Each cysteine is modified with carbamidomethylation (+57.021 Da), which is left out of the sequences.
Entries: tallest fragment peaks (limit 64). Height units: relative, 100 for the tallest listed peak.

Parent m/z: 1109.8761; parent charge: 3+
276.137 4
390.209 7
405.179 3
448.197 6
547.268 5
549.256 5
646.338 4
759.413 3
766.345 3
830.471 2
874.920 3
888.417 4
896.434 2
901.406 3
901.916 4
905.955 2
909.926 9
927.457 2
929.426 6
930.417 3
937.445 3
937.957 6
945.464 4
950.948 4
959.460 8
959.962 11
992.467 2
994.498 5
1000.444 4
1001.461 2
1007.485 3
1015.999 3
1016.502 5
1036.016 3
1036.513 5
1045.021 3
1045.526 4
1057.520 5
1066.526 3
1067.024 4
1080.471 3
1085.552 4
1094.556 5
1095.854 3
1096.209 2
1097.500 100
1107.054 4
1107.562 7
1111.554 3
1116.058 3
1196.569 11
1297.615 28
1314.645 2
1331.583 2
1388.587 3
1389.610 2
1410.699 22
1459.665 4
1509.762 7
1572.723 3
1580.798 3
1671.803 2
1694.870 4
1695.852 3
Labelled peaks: y3 (390.209); y6 (766.345); y8 (1000.444); y9 (1097.500); y9^2 (549.256); y10 (1196.569); y11 (1297.615); y12 (1410.699); y13 (1509.762); y14 (1580.798); b16^2 (909.926); b17^2 (959.460); b18^2 (1015.999); b19^2 (1066.526); b20^2 (1116.058); y9-NH3 (1080.471); b16-NH3^2 (901.406); b17-NH3^2 (950.948); b18-NH3^2 (1007.485); b19-H2O^2 (1057.520); b20-H2O^2 (1107.054); b17^2+i (959.962); b18^2+i (1016.502); b19^2+i (1067.024); b20-H2O^2+i (1107.562)
Rank 1: [Carbamyl]-M[Oxidation]KETAENYLGHTAKNAVITVPAYFNDSQR
ID confidence: 90%
Mods: carbamylation on the N-terminus and oxidation on M1
Calculated monoisotopic mass: 3326.5990 Da
Error: +2.2 ppm
Cleavages seen: 9 of 28
From protein: Stress-70 protein, mitochondrial (HSPA9, P38646)
Neutral mass: 3326.606 Da
Residues whose order the peaks leave open: M1-N15, A22-Y23, F24-D26, S27-R29

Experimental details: The sample was taken from Homo sapiens. Sample details: strain: LoVo. Digestion: trypsin. Fragmentation used: HCD.